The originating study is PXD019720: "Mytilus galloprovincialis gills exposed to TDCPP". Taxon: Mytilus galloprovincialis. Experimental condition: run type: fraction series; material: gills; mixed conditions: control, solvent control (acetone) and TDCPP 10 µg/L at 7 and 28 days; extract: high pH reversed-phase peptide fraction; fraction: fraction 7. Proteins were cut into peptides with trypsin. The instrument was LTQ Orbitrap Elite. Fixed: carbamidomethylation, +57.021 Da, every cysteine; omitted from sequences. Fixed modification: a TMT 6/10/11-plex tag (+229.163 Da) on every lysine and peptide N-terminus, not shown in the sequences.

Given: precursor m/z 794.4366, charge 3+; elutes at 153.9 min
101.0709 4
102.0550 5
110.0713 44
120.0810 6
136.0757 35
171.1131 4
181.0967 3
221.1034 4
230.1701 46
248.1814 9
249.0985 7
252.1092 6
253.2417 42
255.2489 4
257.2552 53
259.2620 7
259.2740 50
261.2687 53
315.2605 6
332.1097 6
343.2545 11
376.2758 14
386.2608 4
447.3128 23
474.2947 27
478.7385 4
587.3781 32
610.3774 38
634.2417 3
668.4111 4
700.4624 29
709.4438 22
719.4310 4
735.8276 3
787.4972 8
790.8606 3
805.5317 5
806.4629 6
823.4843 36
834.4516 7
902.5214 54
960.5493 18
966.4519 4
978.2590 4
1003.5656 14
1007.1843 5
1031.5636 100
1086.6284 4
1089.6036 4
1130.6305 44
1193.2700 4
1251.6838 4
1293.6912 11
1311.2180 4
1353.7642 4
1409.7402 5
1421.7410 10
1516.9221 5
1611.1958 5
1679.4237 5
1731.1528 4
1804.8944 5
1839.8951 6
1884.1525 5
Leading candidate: LMILSDEVYQHNVYAK
Match probability: 99%
Molecular formula: C103[13C]8H175N23[15N]2O30S; Precursor mass error: +0.6 ppm; Share of listed intensity explained: 64%; Cleavages seen: 15 of 15; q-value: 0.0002; Protein: alanine transaminase (MGAL_10B047857, A0A8B6EIW3); Protein positions: 265-280; Protein's organism: Mytilus galloprovincialis; Measured neutral mass: 2380.288 Da; Residues whose order the peaks leave open: none
Assigned peaks: 376.2758: y1, 447.3128: y2, 610.3774: y3, 709.4438: y4, 823.4843: y5, 960.5493: y6, 343.2545: b1, 474.2947: b2, 587.3781: b3, 700.4624: b4, 787.4972: b5, 902.5214: b6, 1031.5636: b7, 1130.6305: b8, 1293.6912: b9, 806.4629: y5-17, 315.2605: a1, 1003.5656: a7, 252.1092: HN internal, 332.1097: SDE internal, 101.0709: Imm-Q, 102.0550: Imm-E, 110.0713: Imm-H, 136.0757: Imm-Y, 230.1701: cleaved tag